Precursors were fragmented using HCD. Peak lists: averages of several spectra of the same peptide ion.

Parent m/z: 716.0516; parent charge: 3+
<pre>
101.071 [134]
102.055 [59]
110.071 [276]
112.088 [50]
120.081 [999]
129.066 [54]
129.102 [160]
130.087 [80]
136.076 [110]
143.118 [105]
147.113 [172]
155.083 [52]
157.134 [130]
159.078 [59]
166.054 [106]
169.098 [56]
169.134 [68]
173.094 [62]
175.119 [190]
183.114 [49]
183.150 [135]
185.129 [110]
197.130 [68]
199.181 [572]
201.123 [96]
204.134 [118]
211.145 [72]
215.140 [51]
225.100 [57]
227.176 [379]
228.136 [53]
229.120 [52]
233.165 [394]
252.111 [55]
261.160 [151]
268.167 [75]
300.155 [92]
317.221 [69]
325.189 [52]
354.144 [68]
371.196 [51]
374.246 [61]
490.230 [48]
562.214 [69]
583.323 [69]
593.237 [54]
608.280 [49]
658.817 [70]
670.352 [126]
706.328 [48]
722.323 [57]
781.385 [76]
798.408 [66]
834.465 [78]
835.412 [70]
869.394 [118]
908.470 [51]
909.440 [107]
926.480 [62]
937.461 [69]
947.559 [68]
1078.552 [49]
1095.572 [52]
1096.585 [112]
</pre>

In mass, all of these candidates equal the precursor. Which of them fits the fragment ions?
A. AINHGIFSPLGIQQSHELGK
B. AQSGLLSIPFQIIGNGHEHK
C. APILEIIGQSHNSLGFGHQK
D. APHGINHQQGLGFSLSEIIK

AINHGIFSPLGIQQSHELGK (A). Count of matched b and y ions: 9 for A, 1 for B, 3 for C and 2 for D.

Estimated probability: 0.99
Peaks accounted for: 147.113 [y1], 204.134 [y2], 317.221 [y3], 583.323 [y5], 670.352 [y6], 798.408 [y7], 926.480 [y8], 1096.585 [y10], 185.129 [b2], 129.102 [y1-H2O], 130.087 [y1-NH3], 781.385 [y7-NH3], 908.470 [y8-H2O], 909.440 [y8-NH3], 1078.552 [y10-H2O], 157.134 [a2], 268.167 [int(PLG)], 300.155 [int(ELG)], 354.144 [int(SHE)], 101.071 [Imm-Q], 102.055 [Imm-E], 110.071 [Imm-H], 120.081 [Imm-F]